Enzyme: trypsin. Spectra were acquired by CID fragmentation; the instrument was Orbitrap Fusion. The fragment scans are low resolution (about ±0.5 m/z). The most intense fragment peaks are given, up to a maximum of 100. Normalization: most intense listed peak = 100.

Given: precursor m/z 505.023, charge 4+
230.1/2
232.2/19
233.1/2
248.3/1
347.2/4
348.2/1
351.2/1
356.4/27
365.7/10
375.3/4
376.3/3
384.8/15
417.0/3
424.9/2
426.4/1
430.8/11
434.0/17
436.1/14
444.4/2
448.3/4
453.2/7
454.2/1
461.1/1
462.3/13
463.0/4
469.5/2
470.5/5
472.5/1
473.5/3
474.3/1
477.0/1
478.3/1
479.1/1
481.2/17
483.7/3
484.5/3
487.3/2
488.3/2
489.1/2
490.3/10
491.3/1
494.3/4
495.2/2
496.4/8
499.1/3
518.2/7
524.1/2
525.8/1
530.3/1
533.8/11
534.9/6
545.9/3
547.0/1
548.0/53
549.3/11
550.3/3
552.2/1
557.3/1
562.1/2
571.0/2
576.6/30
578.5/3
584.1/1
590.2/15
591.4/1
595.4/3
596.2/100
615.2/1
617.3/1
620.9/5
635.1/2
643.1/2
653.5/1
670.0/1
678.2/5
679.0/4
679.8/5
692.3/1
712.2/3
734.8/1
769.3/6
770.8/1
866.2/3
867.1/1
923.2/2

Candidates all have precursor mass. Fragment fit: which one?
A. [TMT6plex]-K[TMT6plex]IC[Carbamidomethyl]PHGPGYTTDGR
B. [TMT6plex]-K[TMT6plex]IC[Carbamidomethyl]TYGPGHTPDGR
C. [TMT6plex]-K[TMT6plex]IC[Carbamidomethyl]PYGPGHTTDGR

A: [TMT6plex]-K[TMT6plex]IC[Carbamidomethyl]PHGPGYTTDGR.

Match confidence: high
Marked peaks:
232.2 y2
347.2 y3
430.8 b3^2+
434.0 y8^2+
436.1 b8^3+
448.3 y4
462.3 y9^2+
490.3 b9^3+
548.0 b5^2+
549.3 y5
550.3 y5 iso1
576.6 b6^2+
596.2 b12^3+
769.3 y7